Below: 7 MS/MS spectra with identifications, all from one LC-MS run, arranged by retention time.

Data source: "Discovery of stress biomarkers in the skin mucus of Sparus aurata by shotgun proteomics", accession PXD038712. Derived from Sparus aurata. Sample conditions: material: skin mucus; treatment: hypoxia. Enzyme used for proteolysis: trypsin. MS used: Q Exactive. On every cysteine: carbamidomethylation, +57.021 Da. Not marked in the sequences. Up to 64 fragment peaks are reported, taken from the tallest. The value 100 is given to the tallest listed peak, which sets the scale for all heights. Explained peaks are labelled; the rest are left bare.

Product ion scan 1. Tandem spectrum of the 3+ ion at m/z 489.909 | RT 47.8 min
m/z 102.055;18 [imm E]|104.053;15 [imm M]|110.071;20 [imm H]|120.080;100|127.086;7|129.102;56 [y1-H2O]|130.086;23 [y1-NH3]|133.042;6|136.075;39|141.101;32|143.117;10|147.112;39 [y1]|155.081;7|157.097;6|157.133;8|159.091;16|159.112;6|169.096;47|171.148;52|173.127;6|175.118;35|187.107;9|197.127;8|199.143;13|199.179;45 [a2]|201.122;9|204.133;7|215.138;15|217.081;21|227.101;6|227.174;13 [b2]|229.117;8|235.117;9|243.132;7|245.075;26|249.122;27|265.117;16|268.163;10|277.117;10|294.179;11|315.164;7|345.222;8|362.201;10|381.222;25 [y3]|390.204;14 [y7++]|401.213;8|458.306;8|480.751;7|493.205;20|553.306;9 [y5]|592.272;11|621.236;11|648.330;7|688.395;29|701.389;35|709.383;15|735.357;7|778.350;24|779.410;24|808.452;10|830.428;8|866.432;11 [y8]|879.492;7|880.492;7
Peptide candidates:
- LLDEMSPETAPHK 99%

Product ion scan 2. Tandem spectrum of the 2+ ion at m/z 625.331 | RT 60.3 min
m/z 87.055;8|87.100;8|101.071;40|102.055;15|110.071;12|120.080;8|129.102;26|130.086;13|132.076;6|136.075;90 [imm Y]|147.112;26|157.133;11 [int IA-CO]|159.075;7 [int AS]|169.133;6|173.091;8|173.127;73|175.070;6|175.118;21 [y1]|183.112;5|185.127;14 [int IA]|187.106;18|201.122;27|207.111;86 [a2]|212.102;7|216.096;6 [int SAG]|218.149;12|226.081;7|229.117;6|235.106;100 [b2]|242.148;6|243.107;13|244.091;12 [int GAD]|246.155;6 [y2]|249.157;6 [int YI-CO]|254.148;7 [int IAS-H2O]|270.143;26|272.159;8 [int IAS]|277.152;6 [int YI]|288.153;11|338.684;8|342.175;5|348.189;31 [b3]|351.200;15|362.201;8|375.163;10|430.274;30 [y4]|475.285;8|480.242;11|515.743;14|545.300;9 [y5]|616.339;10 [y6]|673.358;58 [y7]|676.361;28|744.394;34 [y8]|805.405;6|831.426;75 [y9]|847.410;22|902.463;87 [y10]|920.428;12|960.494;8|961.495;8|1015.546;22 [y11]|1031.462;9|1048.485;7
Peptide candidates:
- AYIASAGADALAR 99%

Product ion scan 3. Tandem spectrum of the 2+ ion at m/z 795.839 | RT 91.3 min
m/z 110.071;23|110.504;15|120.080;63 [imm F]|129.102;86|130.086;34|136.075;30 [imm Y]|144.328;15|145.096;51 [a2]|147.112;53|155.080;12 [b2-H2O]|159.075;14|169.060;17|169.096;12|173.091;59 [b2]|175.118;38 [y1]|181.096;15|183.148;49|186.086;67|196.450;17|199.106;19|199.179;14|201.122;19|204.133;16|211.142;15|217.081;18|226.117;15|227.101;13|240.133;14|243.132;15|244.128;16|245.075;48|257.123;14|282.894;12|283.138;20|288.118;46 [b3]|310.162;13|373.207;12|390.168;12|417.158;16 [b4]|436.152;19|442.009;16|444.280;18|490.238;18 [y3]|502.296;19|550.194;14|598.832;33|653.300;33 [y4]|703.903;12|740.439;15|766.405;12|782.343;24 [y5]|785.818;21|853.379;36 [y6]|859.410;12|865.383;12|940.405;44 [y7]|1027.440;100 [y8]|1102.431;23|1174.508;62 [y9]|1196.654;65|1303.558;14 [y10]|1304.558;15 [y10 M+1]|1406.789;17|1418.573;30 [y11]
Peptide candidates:
- TADEFSSAEYWER 99%
Apparently also in the isolation window: GQPLPENLQLAVQGK [z=2] - 147.11 y1, 186.09 b2, 204.13 y2, 283.14 b3, 502.30 y5, 1196.65 y11, 1406.79 y13

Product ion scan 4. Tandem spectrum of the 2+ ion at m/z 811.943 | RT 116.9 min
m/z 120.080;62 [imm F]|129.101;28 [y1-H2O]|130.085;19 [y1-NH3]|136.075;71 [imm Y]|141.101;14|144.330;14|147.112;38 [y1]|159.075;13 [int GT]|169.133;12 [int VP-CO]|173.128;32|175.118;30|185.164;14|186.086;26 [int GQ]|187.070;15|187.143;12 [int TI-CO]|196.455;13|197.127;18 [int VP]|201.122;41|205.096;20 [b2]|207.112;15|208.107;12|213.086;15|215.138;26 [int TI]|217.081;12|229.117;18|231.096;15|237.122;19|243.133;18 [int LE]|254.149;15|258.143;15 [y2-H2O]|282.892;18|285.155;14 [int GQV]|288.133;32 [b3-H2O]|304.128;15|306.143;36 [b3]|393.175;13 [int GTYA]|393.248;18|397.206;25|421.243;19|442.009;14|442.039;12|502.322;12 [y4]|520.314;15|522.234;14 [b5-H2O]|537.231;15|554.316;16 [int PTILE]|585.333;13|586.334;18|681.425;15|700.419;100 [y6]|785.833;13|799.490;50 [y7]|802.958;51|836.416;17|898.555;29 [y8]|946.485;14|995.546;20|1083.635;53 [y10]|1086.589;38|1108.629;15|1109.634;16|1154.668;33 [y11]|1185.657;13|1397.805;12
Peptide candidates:
- FGTYAGQVVPTILEK 99%

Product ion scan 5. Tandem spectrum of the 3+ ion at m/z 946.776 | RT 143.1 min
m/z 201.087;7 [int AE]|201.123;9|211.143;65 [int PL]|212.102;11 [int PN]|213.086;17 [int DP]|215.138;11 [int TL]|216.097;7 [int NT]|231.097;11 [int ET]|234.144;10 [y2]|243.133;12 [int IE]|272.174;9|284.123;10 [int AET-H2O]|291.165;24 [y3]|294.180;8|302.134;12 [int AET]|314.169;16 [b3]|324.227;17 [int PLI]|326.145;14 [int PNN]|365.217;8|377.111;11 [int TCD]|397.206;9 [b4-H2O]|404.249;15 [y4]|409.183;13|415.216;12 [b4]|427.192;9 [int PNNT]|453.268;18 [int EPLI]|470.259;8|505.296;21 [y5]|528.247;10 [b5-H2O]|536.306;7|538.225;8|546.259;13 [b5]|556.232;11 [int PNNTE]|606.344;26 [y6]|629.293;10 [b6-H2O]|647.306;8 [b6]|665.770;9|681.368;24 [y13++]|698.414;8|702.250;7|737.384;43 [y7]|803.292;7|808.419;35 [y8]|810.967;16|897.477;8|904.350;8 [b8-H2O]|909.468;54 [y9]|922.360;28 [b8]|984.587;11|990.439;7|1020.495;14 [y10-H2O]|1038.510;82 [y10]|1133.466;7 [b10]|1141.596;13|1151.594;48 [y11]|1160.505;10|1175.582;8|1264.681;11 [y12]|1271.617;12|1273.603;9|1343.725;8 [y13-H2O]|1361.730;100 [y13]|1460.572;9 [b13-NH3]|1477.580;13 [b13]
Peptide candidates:
- IAETMTCDPNNTEPLIETAMTTLGSK 98%

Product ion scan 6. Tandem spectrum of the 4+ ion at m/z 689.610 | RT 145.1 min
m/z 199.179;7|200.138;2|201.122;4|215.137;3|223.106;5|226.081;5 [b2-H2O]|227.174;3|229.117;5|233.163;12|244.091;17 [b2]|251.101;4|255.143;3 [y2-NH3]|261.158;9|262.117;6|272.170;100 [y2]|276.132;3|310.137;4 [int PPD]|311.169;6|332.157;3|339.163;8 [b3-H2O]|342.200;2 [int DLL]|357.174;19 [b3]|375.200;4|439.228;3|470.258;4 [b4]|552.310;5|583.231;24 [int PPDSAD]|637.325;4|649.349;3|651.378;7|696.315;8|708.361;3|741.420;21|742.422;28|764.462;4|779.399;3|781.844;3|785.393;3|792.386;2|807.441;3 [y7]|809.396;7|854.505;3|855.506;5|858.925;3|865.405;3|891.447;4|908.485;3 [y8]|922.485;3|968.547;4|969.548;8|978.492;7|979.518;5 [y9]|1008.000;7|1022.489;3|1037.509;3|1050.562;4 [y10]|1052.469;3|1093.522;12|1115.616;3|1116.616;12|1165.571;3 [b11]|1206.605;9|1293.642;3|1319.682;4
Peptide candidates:
- ENLLPPDSADLLLDAQAATGHIIDPR 90%

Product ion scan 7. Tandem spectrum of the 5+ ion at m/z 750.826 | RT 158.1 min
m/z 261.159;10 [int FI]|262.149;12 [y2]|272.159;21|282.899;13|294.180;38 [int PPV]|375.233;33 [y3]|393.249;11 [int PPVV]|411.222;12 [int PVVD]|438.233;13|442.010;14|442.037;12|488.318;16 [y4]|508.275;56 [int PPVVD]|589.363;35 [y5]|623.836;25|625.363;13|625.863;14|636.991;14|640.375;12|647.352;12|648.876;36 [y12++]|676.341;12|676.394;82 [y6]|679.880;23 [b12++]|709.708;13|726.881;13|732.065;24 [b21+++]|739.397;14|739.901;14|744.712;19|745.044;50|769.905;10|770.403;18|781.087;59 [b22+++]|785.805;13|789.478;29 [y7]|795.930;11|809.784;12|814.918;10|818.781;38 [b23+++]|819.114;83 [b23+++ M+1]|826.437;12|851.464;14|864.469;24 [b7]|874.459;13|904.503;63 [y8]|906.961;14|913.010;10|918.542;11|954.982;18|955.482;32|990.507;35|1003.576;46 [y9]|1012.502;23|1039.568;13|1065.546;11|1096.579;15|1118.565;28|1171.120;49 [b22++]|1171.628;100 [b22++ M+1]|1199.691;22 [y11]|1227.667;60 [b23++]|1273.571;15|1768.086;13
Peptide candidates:
- TLYVHLHPGLNLGGGSQPRPVFIPPVVDLSTLISR 90%